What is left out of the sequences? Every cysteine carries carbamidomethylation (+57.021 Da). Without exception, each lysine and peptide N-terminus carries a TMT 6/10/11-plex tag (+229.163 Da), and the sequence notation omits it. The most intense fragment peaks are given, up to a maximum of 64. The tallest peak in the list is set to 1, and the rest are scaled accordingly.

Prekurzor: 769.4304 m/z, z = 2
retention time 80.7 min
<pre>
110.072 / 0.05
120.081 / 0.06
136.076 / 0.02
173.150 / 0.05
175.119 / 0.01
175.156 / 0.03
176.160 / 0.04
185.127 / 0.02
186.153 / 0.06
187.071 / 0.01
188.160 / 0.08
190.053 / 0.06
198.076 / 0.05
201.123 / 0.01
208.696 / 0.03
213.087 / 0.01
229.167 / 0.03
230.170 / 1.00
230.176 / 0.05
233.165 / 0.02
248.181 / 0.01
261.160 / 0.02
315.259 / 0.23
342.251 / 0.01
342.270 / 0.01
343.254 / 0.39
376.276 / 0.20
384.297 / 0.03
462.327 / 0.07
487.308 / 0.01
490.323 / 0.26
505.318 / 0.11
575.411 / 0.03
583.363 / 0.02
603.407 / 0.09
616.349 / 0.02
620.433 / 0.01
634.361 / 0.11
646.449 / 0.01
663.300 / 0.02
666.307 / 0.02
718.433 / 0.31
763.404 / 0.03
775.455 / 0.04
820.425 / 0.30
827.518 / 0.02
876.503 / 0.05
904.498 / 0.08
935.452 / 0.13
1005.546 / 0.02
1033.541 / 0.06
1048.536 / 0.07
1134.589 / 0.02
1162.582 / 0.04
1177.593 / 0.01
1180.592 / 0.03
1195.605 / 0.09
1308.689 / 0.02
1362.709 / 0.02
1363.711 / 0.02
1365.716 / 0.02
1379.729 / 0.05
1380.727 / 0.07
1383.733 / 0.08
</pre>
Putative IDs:
#1 LFLDGEEEK: 0.99
PTMs: only the fixed ones; Formula: C64[13C]8H114N12[15N]2O22; Matched intensity: 78%; Backbone bonds with an ion: 8 of 8; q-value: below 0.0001; Organism: Homo sapiens; Residues the ladder does not order: none
Ion assignments:
- 230.17: whole tag
- 343.25: b1
- 718.43: b4
- 820.43: y5
- 490.32: b2
- 315.26: a1
- 376.28: y1
- 935.45: y6
- 505.32: y2
- 634.36: y3
- 1195.61: y8
- 603.41: b3
- 904.50: b6
- 462.33: a2
- 1048.54: y7
- 1033.54: b7
- 120.08: imm(F)
- 876.50: a6
- 775.46: b5
- 1162.58: b8
- 575.41: a3
- 763.40: y4
- 616.35: y3-H2O
- 233.17: internal FL-CO
- 1134.59: a8
- 261.16: internal FL
- 1005.55: a7
- 487.31: y2-H2O
- 1177.59: y8-H2O
- 187.07: internal GE

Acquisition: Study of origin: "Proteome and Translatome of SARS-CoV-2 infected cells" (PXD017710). The sample derives from Homo sapiens. Sample details: run type: fraction series; material: cells; fraction: 3. Proteolytic enzyme: trypsin. The instrument was Q Exactive HF, and the fragmentation method was HCD.